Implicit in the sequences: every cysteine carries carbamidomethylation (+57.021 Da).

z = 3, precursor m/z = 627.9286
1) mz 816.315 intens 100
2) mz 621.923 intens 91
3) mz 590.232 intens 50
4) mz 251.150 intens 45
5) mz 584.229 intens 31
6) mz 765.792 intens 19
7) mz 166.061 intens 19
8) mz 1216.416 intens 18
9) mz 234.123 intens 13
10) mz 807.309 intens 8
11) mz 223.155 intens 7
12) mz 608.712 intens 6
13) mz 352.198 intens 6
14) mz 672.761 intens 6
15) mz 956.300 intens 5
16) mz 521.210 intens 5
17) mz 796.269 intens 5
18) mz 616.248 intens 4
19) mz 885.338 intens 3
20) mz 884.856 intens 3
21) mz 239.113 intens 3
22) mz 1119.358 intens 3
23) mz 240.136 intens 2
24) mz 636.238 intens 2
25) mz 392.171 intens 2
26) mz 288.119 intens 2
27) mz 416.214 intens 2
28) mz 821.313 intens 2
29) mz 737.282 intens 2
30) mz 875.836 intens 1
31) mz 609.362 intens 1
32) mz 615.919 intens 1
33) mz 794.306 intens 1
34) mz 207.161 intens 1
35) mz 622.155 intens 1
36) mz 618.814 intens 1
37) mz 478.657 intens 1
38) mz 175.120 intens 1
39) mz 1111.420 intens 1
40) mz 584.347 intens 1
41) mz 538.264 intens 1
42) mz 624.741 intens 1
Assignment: IHTGEKPYCCDECGR
Match probability: 0.99
Lower-ranked matches: none
Modifications: only the fixed ones; Chemical formula: C75H116N24O27S3; Precursor error: +1.9 ppm; Share of listed intensity explained: 82%; Precursor neutral mass: 1880.764 Da; Order not shown by the fragments: C13-G14
Matched peaks:
- y13++, 816.315
- parent-H2O+++, 621.923
- y14+++, 590.232
- b2, 251.150
- y12++, 765.792
- y9, 1216.416
- y13-H2O++, 807.309
- a2, 223.155
- y9++, 608.712
- b3, 352.198
- y10++, 672.761
- y7, 956.300
- y4, 521.210
- y6, 796.269
- int(HT), 239.113
- y8, 1119.358
- y5, 636.238
- y3, 392.171
- int(TGE), 288.119
- int(TGEK), 416.214
- y11++, 737.282
- y14-H2O++, 875.836
- y7++, 478.657
- y1, 175.120
- b5, 538.264

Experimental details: The sample was prepared from Mus musculus. Recorded for this sample: strain: C57BL/6N; extract: nuclear lysate immunoprecipitation. The peptides result from digestion with trypsin. Spectra from Orbitrap Exploris 480, fragmentation method HCD.